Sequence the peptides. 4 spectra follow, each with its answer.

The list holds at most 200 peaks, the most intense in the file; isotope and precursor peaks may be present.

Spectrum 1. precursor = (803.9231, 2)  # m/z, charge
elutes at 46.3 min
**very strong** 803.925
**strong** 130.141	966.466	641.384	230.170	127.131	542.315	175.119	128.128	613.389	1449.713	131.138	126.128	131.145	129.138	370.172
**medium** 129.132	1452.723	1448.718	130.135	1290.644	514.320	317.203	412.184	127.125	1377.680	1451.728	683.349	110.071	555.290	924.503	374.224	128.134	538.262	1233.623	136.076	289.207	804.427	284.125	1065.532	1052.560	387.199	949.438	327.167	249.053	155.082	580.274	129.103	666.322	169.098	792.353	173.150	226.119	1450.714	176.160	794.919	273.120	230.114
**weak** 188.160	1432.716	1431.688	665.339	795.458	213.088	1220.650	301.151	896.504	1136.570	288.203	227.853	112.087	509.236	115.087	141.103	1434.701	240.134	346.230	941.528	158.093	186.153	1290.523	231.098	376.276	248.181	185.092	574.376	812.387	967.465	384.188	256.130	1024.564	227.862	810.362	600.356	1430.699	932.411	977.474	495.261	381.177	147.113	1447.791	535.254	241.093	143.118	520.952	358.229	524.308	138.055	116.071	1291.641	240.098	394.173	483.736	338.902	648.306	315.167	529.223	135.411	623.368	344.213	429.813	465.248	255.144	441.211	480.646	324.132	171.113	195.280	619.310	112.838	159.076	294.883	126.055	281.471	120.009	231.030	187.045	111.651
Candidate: [TMT6plex]-SGPAVPGEQPAPDR
ID confidence: 0.99
Error: +0.2 ppm; Bonds covered: 10 of 13; Precursor neutral mass: 1605.832 Da
Ions assigned:
175.119  y1
387.199  y3
555.290  y5
683.349  y6
812.387  y7
966.466  y9
483.736  y9^2+
1065.532  y10
1136.570  y11
1233.623  y12
1290.644  y13
317.203  b1
374.224  b2
542.315  b4
641.384  b5
795.458  b7
924.503  b8
1052.560  b9
1220.650  b11
1432.716  b13
158.093  y1-NH3
273.120  y2-NH3
370.172  y3-NH3
441.211  y4-NH3
538.262  y5-NH3
665.339  y6-H2O
666.322  y6-NH3
949.438  y9-NH3
524.308  b4-H2O
623.368  b5-H2O
289.207  a1
346.230  a2
514.320  a4
613.389  a5
896.504  a8
1024.564  a9
794.919  p-H2O^2+
803.925  p^2+
141.103  int(PA-CO)
143.118  int(AV-CO)
155.082  int(GP)
169.098  int(PA)
171.113  int(AV)
185.092  int(PD-CO)
213.088  int(PD)
226.119  int(QP)
284.125  int(PGE)
381.177  int(PAPD)
412.184  int(PGEQ)
509.236  int(PGEQP)
580.274  int(PGEQPA)
112.087  imm R-NH3
230.170  intact tag
126.128  reporter ion
127.125  reporter ion
127.131  reporter ion
128.128  reporter ion
128.134  reporter ion
129.132  reporter ion
129.138  reporter ion
130.135  reporter ion
130.141  reporter ion
131.138  reporter ion
131.145  reporter ion
804.427  p^2+ 13C
967.465  y9 13C
1291.641  y13 13C

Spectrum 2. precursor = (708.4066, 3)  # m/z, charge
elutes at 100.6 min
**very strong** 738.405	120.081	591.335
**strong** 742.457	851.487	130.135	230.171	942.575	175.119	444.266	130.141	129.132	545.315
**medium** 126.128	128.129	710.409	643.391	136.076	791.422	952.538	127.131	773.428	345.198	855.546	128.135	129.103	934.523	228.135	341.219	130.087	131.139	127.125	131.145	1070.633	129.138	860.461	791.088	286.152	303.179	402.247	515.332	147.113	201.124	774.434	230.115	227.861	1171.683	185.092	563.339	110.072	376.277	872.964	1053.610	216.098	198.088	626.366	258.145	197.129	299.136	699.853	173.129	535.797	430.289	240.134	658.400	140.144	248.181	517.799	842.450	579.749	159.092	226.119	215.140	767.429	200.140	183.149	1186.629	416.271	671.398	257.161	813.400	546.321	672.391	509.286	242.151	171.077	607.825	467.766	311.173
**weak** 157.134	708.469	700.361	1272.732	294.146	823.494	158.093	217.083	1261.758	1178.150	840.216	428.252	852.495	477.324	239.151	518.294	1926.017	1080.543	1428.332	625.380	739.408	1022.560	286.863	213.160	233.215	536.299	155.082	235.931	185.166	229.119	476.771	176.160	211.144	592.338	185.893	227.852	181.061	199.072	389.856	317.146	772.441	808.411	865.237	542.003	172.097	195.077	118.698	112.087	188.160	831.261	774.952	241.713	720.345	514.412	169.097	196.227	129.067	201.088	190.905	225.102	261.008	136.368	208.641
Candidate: [TMT6plex]-DVFFLTTQSIVQLVQR
ID confidence: 0.99
Error: -0.5 ppm; Bonds covered: 15 of 15; Precursor neutral mass: 2122.198 Da
Ions assigned:
175.119  y1
303.179  y2
402.247  y3
515.332  y4
643.391  y5
742.457  y6
855.546  y7
942.575  y8
1070.633  y9
1171.683  y10
1272.732  y11
345.198  b1
444.266  b2
591.335  b3
738.405  b4
851.487  b5
952.538  b6
158.093  y1-NH3
286.152  y2-NH3
626.366  y5-NH3
1053.610  y9-NH3
934.523  b6-H2O
416.271  a2
563.339  a3
710.409  a4
823.494  a5
173.129  int(SI-CO)
185.166  int(IV-CO)
197.129  int(LT-H2O)
198.088  int(QS-H2O)
200.140  int(VQ-CO)
201.124  int(SI)
213.160  int(IV)
215.140  int(LT)
216.098  int(QS)
228.135  int(VQ)
230.115  int(TQ)
242.151  int(QL)
299.136  int(TQS-H2O)
317.146  int(TQS)
341.219  int(IVQ)
428.252  int(QSIV)
112.087  imm R-NH3
120.081  imm F
230.171  intact tag
126.128  reporter ion
127.125  reporter ion
127.131  reporter ion
128.129  reporter ion
128.135  reporter ion
129.132  reporter ion
129.138  reporter ion
130.135  reporter ion
130.141  reporter ion
131.139  reporter ion
131.145  reporter ion
592.338  b3 13C
739.408  b4 13C
852.495  b5 13C

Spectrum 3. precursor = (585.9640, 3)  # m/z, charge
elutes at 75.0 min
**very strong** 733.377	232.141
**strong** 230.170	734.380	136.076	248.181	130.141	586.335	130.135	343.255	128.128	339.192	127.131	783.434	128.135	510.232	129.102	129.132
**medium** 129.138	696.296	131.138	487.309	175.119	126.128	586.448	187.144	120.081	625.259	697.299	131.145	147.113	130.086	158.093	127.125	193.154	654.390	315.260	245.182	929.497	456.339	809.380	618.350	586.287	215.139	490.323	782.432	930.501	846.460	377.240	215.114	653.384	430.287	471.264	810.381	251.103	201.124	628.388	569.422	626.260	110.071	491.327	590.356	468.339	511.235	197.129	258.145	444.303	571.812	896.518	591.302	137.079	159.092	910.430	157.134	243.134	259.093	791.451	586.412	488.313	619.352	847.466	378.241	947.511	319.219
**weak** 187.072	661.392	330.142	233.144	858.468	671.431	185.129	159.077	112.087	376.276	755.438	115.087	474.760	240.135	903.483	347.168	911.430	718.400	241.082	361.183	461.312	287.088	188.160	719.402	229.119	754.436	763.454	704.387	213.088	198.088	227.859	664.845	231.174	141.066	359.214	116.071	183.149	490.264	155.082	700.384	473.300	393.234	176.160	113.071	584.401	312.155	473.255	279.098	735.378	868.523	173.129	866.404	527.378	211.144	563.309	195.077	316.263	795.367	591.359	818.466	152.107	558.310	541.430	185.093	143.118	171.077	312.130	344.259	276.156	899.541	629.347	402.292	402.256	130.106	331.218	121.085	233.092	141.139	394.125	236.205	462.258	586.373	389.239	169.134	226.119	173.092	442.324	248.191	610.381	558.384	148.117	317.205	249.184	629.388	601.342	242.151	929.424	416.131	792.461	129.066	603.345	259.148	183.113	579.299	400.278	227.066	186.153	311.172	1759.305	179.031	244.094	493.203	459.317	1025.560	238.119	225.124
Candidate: [TMT6plex]-LSGMDITLADYDGR
ID confidence: 0.99
Error: -0.6 ppm; Bonds covered: 13 of 13; Precursor neutral mass: 1754.870 Da
Ions assigned:
175.119  y1
232.141  y2
347.168  y3
510.232  y4
625.259  y5
696.296  y6
809.380  y7
910.430  y8
343.255  b1
430.287  b2
487.309  b3
618.350  b4
733.377  b5
846.460  b6
947.511  b7
158.093  y1-NH3
215.114  y2-NH3
330.142  y3-NH3
493.203  y4-NH3
929.497  b7-H2O
315.260  a1
402.292  a2
459.317  a3
590.356  a4
818.466  a6
157.134  int(LA-CO)
159.077  int(AD-CO)
185.129  int(LA)
187.072  int(AD)
187.144  int(IT-CO)
197.129  int(IT-H2O)
201.124  int(DI-CO)
215.139  int(IT)
229.119  int(DI)
251.103  int(DY-CO)
279.098  int(DY)
394.125  int(DYD)
112.087  imm R-NH3
136.076  imm Y
230.170  intact tag
126.128  reporter ion
127.125  reporter ion
127.131  reporter ion
128.128  reporter ion
128.135  reporter ion
129.132  reporter ion
129.138  reporter ion
130.135  reporter ion
130.141  reporter ion
131.138  reporter ion
131.145  reporter ion
137.079  imm Y 13C
231.174  intact tag 13C
233.144  y2 13C
316.263  a1 13C
344.259  b1 13C
488.313  b3 13C
511.235  y4 13C
591.359  a4 13C
619.352  b4 13C
626.260  y5 13C
697.299  y6 13C
734.380  b5 13C
735.378  b5 13C2
810.381  y7 13C
847.466  b6 13C
911.430  y8 13C
930.501  b7-H2O 13C

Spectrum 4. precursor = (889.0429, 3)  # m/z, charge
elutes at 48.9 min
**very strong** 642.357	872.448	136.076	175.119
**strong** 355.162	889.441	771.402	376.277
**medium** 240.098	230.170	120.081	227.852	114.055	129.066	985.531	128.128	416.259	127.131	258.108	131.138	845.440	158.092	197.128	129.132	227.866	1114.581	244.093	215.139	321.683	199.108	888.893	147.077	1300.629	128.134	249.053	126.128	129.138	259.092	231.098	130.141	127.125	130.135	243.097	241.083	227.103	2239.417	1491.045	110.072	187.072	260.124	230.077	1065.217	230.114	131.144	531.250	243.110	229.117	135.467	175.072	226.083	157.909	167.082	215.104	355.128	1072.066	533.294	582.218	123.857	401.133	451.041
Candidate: [Acetyl]-AEQNDSNGNYDDGEEITEPEQLR
ID confidence: 0.90
Error: +0.3 ppm; Bonds covered: 10 of 22; Precursor neutral mass: 2664.107 Da
Ions assigned:
175.119  y1
416.259  y3
642.357  y5
321.683  y5^2+
771.402  y6
872.448  y7
985.531  y8
1114.581  y9
1300.629  y11
114.055  b1
243.097  b2
158.092  y1-NH3
582.218  b5-H2O
215.104  a2
187.072  int(GE)
197.128  int(IT-H2O)
199.108  int(EP-CO)
215.139  int(IT)
227.103  int(EP)
230.077  int(ND)
230.114  int(EQ-CO)
231.098  int(TE)
240.098  int(EQ-H2O)
241.083  int(EE-H2O)
243.110  int(QN)
258.108  int(EQ)
259.092  int(EE)
355.162  int(PEQ)
136.076  imm Y
126.128  reporter ion
127.125  reporter ion
127.131  reporter ion
128.128  reporter ion
128.134  reporter ion
129.132  reporter ion
129.138  reporter ion
130.135  reporter ion
130.141  reporter ion
131.138  reporter ion
131.144  reporter ion

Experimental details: This sample is of Drosophila melanogaster origin. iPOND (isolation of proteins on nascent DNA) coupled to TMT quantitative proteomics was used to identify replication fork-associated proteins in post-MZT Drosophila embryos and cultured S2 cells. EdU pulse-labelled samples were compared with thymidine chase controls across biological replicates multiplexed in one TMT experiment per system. The proteins were cleaved with trypsin. Precursor fragmentation: HCD.